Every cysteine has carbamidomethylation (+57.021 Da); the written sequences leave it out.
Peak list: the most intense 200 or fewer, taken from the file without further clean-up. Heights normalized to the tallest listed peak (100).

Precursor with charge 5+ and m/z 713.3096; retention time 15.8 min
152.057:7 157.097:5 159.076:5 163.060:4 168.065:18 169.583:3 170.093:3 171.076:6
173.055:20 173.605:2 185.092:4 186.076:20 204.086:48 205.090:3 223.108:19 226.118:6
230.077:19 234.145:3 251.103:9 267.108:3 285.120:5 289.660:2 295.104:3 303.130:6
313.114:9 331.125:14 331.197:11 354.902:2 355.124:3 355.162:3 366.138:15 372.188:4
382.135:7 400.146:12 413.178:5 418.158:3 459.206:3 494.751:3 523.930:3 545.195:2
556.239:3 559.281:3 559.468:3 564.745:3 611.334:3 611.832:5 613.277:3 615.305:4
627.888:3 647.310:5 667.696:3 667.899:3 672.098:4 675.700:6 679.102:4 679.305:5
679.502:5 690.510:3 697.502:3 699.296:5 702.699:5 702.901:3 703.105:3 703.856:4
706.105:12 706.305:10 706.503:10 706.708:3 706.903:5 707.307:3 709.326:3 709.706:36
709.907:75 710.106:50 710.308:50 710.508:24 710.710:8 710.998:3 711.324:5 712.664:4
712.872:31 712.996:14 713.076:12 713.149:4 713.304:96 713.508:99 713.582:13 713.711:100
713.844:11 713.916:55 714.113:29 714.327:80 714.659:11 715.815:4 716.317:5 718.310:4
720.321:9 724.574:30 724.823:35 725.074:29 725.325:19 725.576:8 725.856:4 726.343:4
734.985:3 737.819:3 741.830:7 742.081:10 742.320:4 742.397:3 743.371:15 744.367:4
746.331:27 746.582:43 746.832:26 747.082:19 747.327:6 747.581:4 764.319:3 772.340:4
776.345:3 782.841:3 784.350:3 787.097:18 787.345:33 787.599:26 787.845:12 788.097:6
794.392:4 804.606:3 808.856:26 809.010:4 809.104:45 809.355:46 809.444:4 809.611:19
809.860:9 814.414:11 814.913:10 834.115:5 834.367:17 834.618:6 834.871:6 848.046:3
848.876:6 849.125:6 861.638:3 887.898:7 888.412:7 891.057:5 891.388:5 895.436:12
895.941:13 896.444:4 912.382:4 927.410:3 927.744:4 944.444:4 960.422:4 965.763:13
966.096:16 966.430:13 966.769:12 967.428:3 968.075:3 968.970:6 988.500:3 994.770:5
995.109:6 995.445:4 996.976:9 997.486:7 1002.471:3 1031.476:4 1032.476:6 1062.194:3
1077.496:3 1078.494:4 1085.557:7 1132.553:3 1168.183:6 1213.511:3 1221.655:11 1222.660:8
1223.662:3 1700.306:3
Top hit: DGGTSYSPQENSHNHSALHSSNSHSSNPSNNPSK
Confidence: probable, 90%
Calculated mass: 3561.5126 Da; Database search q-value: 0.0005; Order taken from the database: D1-G2, P8-H19, S20-H24, S26-N27, P28-S29, S33-K34
Ions assigned: 234.145 y2, 331.197 y3, 559.281 y5, 743.371 y7, 372.188 y7^2+, 944.444 y9, 1031.476 y10, 772.340 y15^2+, 965.763 y27^3+, 994.770 y28^3+, 173.055 b2, 230.077 b3, 331.125 b4, 418.158 b5, 157.097 y3-H2O^2+, 726.343 y7-NH3, 927.410 y9-NH3, 888.412 y17-H2O^2+, 313.114 b4-H2O, 400.146 b5-H2O, 303.130 a4, 709.706 parent-H2O^5+, 709.907 parent-NH3^5+, 891.388 parent^4+, 355.162 int(PQE), 413.178 int(NPSN), 556.239 int(PQENS), 710.106 parent-NH3^5+ M+1, 710.308 parent-NH3^5+ M+2, 710.508 parent-NH3^5+ M+3, 966.096 y27^3+ M+1, 966.430 y27^3+ M+2, 966.769 y27^3+ M+3, 995.109 y28^3+ M+1, 995.445 y28^3+ M+2

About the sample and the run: For digestion, trypsin was used. Fragmentation used: HCD.